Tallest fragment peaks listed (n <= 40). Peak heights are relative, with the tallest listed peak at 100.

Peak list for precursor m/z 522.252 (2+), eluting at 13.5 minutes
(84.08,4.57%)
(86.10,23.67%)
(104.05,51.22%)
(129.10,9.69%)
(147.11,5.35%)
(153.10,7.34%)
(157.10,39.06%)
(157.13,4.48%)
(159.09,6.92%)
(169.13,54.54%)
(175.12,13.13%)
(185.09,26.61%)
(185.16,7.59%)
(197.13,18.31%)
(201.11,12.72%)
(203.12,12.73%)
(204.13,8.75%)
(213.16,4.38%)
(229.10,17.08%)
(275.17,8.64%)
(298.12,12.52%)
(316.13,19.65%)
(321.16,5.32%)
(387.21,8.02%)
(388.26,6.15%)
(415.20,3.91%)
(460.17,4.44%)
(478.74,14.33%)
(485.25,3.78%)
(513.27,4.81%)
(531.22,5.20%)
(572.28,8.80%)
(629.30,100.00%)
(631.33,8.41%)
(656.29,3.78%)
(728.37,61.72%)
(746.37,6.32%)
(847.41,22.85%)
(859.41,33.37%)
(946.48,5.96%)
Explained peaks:
ion	m/z
imm M	104.05
a2	157.10
y1	175.12
b2	185.09
int. PM-CO	201.11
int. PM	229.10
b3-H2O	298.12
b3	316.13
y2-NH3	321.16
a4	387.21
b4	415.20
y8++	478.74
y3	485.25
y4	572.28
y5	629.30
y6	728.37
y7	859.41
Hits:
- SPMVGSFYR 0.99
Formula: C47H70N12O13S; Calculated mass: 1042.4906 Da; Matched intensity: 64%; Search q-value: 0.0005

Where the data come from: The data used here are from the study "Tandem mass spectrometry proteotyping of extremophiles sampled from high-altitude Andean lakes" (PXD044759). Experimental condition: organism: unclassified Chromatiaceae bacterium; strain: isolate SS13; material: cells. The digest was prepared with trypsin. MS instrument: Q Exactive HF.